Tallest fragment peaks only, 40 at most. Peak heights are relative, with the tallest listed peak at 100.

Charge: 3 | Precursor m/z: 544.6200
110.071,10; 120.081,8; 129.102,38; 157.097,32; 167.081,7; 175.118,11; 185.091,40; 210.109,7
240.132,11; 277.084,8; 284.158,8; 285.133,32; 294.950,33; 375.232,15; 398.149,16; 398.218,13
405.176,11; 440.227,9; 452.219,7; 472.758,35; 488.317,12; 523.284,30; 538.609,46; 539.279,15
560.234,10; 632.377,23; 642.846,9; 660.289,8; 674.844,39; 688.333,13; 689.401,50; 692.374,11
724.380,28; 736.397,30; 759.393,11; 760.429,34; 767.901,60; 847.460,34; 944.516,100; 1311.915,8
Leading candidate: PSVM[Oxidation]EKPSAGSGILSR
Assignment confidence: firm, 99%
Mods: oxidation on M4; Molecular formula: C68H118N20O24S; Theoretical neutral mass: 1630.8349 Da; Cleavages seen: 12 of 15; Protein match: REST corepressor 2 (RCOR2, Q8IZ40); Protein's organism: Homo sapiens; Measured neutral mass: 1630.838 Da; Residues whose order the peaks leave open: M4-E5, S11-G12, L14-S15
Peak assignments: 175.12 (y1); 375.23 (y3); 488.32 (y4); 632.38 (y6); 689.40 (y7); 760.43 (y8); 847.46 (y9); 944.52 (y10); 472.76 (y10(2+)); 674.84 (y13(2+)); 724.38 (y14(2+)); 767.90 (y15(2+)); 185.09 (b2); 284.16 (b3); 560.23 (b5); 688.33 (b6); 642.85 (y13-CH4SO(2+)); 759.39 (y15-NH3(2+)); 167.08 (b2-H2O); 157.10 (a2); 523.28 (precursor-CH4SO(3+)); 538.61 (precursor-H2O(3+)); 277.08 (internal M[Oxidation]E); 405.18 (internal M[Oxidation]EK)

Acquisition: The analysed material came from Homo sapiens. Proteins were subjected to digestion with trypsin. The fragments were produced by HCD.